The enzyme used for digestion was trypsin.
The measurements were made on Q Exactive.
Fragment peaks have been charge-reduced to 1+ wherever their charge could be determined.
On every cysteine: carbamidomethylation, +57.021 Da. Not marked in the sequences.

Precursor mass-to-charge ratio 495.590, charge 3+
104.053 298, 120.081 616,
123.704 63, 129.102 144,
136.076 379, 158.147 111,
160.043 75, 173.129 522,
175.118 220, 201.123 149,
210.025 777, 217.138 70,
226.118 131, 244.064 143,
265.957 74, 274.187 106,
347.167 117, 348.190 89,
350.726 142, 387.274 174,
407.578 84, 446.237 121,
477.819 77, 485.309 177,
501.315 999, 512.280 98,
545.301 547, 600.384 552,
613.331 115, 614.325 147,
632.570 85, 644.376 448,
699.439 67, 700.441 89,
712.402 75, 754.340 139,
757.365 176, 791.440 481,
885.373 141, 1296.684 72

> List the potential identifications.
AFKDEYMVNLVR 0.99

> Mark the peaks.
501.315 = y4, 120.081 = imm. F, 600.384 = y5, 136.076 = imm. Y, 104.053 = imm. M, 175.118 = y1, 387.274 = y3, 885.373 = b7, 754.340 = b6, 274.187 = y2

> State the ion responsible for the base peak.
m/z 501.315: y4, the last 4 residues (NLVR), charge 1+.

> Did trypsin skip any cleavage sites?
1 missed: after K3.

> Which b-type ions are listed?
b6 and b7.

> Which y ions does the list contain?
y1, y2, y3, y4 and y5.